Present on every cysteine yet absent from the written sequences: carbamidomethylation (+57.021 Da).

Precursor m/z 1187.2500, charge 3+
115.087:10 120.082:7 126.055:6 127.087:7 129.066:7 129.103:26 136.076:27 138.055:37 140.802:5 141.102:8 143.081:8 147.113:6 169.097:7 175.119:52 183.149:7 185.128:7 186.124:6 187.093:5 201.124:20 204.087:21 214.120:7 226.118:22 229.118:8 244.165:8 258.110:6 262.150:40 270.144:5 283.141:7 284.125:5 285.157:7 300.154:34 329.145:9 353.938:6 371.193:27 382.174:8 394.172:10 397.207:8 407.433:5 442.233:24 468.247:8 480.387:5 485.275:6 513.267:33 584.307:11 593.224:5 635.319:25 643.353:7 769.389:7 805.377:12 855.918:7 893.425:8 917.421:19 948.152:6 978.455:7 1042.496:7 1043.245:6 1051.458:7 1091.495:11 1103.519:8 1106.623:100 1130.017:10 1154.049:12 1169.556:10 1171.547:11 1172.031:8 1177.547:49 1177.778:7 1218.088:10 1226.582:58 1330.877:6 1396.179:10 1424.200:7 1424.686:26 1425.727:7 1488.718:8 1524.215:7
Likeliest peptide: DLAAAAAQGPQ[Deamidated]LPPPQAQPQPSGTGGGVSGQDRYDR
Posterior probability: 0.65
Other contenders: DLAAAAAQGPQLPPPQAQPQPSGTGGGVSGQDRYDR isolated at M+1 (prob. 0.20)
Protein match: Interferon regulatory factor 2-binding protein 1 (IRF2BP1, Q8IU81)
Residues: 79-114
Precursor neutral mass: 3558.728 Da
Interpreted peaks (best match):
| m/z | ion |
|---|---|
| 136.076 | imm Y |
| 175.119 | y1 |
| 201.124 | a2 |
| 214.120 | int(AAA) |
| 229.118 | b2 |
| 283.141 | int(QGP) |
| 284.125 | int(GPQ[Deamidated]) |
| 285.157 | int(AAAA) |
| 300.154 | b3 |
| 371.193 | b4 |
| 397.207 | int(GPQ[Deamidated]L) |
| 442.233 | b5 |
| 485.275 | a6 |
| 513.267 | b6 |
| 584.307 | b7 |
| 769.389 | b9 |
| 917.421 | y18^2 |
| 978.455 | b11-17 |
| 1169.556 | y23-17^2 |
| 1218.088 | y24-17^2 |
| 1226.582 | y24^2 |
| 1396.179 | y27^2 |
| 1424.686 | y28^2 |
| 1488.718 | y29^2 |
| 1524.215 | y30^2 |

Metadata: Derived from Homo sapiens. Sample details: material: peripheral blood mononuclear cells; treatment: inflammatory stimulation plus dexamethasone; extract: nuclear proteins; method: Q Exactive LC-MS/MS. Digestion protease: trypsin. Fragmentation mode: HCD.